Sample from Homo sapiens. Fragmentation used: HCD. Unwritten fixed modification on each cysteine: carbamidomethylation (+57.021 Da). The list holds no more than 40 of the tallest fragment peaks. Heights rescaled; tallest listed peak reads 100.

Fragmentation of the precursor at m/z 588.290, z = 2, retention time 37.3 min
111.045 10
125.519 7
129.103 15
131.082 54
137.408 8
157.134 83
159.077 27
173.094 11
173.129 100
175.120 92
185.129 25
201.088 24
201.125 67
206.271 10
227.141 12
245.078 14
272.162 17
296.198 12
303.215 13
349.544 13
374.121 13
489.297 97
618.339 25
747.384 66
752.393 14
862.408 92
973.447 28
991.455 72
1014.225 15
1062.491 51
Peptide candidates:
1. LAEDEEWKR (0.50)
2. IAEDEEWKR (0.50)
The I/L forms fit the peaks equally well.
Explained peaks for the first candidate:
ion	m/z
y3	489.30
y1	175.12
y6	862.41
a2	157.13
y7	991.46
y5	747.38
y8	1062.49
y7-H2O	973.45
b2	185.13
y4	618.34
int. AE	201.09
int. ED	245.08
y2	303.22
int. EDE	374.12
int. AE-CO	173.09